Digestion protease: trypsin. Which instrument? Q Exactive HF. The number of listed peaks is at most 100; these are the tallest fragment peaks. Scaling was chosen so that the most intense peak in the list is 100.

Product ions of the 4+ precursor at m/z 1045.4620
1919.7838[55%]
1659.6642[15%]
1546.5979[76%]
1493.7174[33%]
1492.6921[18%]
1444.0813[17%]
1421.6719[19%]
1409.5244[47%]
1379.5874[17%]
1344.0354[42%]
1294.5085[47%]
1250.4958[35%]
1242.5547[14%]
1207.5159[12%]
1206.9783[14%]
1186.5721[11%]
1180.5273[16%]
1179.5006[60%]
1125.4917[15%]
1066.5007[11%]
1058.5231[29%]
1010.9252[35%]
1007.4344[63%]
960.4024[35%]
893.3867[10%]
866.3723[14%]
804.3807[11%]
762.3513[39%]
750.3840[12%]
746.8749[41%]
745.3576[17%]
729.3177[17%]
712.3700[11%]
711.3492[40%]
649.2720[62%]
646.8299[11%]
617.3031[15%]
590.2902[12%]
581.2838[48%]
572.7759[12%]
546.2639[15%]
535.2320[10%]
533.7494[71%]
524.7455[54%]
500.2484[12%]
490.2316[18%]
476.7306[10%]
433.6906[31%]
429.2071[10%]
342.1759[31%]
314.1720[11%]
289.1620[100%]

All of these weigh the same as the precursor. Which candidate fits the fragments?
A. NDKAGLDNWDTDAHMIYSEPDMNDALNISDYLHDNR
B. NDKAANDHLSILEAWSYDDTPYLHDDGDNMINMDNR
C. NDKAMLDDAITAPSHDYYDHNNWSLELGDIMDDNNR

Answer: B

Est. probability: 85%
Other contenders: NDKAANDHLSILEAWSYNDTPYLHDDGDNMINMDNR with an M+1 precursor (prob. 10%)
Peaks accounted for (first sequence): 289.1620 y2, 1546.5979 y13, 533.7494 b10++, 1007.4344 y8, 649.2720 y5, 1179.5006 y10, 1919.7838 y16, 524.7455 b10-H2O++, 581.2838 b11-H2O++, 1409.5244 y12, 1294.5085 y11, 1344.0354 y22++, 746.8749 b14++, 711.3492 b13++, 762.3513 y6, 1010.9252 y17++, 960.4024 y16++, 433.6906 b8++, 490.2316 b9++, 1444.0813 y24++, 729.3177 b7, 1659.6642 y14, 866.3723 b8, 590.2902 b11++, 500.2484 b5, 1066.5007 b10, 314.1720 internal LEA, 646.8299 b12++, 893.3867 y7, 429.2071 b4, 535.2320 y4